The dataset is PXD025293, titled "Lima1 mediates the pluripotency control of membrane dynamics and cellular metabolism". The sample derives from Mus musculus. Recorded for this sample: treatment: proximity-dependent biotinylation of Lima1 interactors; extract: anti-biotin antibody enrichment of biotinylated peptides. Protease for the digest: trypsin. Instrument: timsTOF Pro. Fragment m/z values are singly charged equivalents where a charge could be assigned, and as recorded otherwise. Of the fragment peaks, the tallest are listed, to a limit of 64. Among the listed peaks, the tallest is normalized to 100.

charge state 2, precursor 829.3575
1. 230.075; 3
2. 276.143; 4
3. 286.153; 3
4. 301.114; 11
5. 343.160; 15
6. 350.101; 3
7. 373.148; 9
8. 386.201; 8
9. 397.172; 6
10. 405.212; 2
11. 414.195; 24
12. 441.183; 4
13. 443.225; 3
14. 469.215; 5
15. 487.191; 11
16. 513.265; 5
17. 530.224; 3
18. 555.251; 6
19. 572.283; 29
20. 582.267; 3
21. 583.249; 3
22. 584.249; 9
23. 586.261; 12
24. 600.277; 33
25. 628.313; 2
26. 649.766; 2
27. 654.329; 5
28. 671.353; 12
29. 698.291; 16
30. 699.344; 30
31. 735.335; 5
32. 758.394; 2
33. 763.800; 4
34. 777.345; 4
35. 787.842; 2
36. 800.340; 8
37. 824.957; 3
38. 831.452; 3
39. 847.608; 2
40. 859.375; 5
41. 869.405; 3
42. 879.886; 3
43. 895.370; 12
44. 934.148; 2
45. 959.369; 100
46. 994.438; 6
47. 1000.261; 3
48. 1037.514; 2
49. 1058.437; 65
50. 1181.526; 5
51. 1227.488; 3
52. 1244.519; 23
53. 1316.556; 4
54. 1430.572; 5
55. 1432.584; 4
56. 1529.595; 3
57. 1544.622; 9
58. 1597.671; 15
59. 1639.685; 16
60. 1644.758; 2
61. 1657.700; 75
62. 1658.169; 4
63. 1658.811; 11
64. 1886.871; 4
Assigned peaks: y4 = 584.249 | y5 = 698.291 | y7 = 959.369 | y8 = 1058.437 | y9 = 1244.519 | y11 = 1430.572 | y12 = 1544.622 | b3 = 343.160 | b4 = 414.195 | b5 = 600.277 | b6 = 699.344 | b7 = 859.375 | y7-CH4SO = 895.370 | y8-CH4SO = 994.438 | y9-NH3 = 1227.488 | y10-NH3^2 = 649.766 | b4-NH3 = 397.172 | b5-H2O = 582.267 | b5-NH3 = 583.249 | a4 = 386.201 | a5 = 572.283 | a6 = 671.353 | precursor = 1657.700 | internal-ND = 230.075 | internal-WV = 286.153 | internal-NDA = 301.114 | internal-DAW = 373.148 | internal-NDAW = 487.191
Putative peptide: INDAWVC[Carbamidomethyl]TNDM[Oxidation]FR 0.99
Mods: carbamidomethylation on C7 and oxidation on M11
Formula: C70H104N20O23S2
Monoisotopic mass: 1656.7025 Da
Error: -1.2 ppm
Share of listed intensity explained: 76%